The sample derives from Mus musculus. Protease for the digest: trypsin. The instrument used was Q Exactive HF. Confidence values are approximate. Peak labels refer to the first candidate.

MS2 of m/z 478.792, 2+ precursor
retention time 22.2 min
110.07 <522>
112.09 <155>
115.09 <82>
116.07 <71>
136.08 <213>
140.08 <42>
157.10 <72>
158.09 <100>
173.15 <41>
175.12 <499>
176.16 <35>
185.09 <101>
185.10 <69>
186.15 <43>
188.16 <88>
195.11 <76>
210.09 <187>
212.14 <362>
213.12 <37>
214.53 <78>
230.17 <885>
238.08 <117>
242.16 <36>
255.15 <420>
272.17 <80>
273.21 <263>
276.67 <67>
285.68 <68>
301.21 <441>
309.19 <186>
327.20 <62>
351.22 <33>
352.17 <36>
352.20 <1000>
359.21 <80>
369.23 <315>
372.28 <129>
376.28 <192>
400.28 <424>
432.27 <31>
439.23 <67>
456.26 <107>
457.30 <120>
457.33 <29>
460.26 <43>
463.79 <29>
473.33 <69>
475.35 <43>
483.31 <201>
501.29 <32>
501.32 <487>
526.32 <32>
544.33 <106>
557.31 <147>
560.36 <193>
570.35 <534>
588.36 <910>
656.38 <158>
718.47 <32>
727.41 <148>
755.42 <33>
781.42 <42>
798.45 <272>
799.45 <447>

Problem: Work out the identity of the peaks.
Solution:
ion	m/z
imm. R-NH3	112.09
int(SP-CO)	157.10
y1-NH3	158.09
y1	175.12
int(SP)	185.09
int(PP)	195.11
whole tag	230.17
y2-NH3	255.15
y2	272.17
a1	273.21
b1	301.21
y3-H2O	351.22
y3-NH3	352.20
y3	369.23
a2	372.28
b2	400.28
y4-NH3	439.23
y4	456.26
a3	473.33
b3-H2O	483.31
b3	501.32
y5	557.31
a4	560.36
b4-H2O	570.35
b4	588.36
y6	656.38

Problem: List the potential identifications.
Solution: (+229.16)-AVTSPPR 0.99

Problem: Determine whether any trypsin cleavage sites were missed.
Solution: Zero missed sites.